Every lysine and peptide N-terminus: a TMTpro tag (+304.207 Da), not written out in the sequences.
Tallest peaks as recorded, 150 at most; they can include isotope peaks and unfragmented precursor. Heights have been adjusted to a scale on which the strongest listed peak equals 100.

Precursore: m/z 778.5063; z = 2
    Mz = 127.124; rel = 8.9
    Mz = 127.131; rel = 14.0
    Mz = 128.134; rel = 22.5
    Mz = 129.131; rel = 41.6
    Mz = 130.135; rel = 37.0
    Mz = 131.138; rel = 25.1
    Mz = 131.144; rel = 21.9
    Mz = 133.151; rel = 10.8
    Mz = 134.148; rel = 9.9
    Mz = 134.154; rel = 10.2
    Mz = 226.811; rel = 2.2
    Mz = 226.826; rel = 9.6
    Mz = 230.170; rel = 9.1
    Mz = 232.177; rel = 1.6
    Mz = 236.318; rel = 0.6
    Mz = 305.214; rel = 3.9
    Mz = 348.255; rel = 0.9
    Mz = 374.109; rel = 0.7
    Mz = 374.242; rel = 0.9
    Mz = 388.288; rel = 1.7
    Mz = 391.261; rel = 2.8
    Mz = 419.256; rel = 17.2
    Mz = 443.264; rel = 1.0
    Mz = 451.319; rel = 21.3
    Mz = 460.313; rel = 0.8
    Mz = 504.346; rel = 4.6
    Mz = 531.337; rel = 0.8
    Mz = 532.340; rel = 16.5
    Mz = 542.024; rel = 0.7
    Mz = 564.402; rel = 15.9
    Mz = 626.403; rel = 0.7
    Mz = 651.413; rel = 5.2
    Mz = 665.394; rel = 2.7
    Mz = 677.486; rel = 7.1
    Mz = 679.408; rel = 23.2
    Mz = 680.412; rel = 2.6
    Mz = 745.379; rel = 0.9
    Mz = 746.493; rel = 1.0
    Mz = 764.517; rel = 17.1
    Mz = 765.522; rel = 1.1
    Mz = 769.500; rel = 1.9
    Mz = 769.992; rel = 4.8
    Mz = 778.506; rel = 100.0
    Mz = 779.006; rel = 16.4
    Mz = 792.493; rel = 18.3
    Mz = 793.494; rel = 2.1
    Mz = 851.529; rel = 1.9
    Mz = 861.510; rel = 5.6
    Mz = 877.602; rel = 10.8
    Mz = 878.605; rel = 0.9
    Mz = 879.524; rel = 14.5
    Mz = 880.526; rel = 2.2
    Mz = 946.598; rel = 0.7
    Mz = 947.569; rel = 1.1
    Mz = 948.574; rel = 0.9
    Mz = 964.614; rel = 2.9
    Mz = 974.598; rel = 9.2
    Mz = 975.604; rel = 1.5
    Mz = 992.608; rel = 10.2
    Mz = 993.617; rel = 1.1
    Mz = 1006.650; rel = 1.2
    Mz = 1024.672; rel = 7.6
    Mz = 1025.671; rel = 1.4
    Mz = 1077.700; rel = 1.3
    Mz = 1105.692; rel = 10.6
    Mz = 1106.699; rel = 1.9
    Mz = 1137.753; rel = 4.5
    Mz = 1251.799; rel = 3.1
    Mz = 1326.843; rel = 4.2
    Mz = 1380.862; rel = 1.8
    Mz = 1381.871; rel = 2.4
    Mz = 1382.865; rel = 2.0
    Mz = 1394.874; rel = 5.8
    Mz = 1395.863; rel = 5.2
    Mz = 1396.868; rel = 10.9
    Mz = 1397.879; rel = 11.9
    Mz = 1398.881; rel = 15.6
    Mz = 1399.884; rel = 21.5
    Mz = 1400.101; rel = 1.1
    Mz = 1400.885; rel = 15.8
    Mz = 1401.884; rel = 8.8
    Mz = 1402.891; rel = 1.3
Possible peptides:
#1 NLFLSLLK - 0.99
PTMs: only the fixed ones; Formula: C62[13C]14H128N12[15N]4O17; Theoretical neutral mass: 1554.9994 Da; Backbone bonds with an ion: 7 of 7; Source protein: Holliday junction branch migration complex subunit RuvA (ruvA, Q6MKB7)
Matched peaks: 127.124 tag reporter; 127.131 tag reporter; 128.134 tag reporter; 129.131 tag reporter; 130.135 tag reporter; 131.138 tag reporter; 131.144 tag reporter; 133.151 tag reporter; 134.148 tag reporter; 134.154 tag reporter; 305.214 intact tag; 374.242 LFL internal; 391.261 a1; 419.256 b1; 451.319 y1; 504.346 a2; 532.340 b2; 564.402 y2; 651.413 a3; 677.486 y3; 679.408 b3; 680.412 b3 M+1; 764.517 y4; 765.522 y4 M+1; 769.500 precursor-H2O^2+; 769.992 precursor-NH3^2+; 778.506 precursor^2+; 779.006 precursor^2+ M+1; 792.493 b4; 793.494 b4 M+1; 851.529 a5; 861.510 b5-H2O; 877.602 y5; 878.605 y5 M+1; 879.524 b5; 880.526 b5 M+1; 964.614 a6; 974.598 b6-H2O; 975.604 b6-H2O M+1; 992.608 b6; 993.617 b6 M+1; 1024.672 y6; 1025.671 y6 M+1; 1077.700 a7; 1105.692 b7; 1106.699 b7 M+1; 1137.753 y7

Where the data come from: The sample is from Bdellovibrio bacteriovorus HD100. Experimental condition: strain: HD100 and K-12 MG1655; material: cell pellet; genotype: wild type; medium: Ca/HEPES buffer. enzyme=trypsin. Spectra from Orbitrap Fusion Lumos.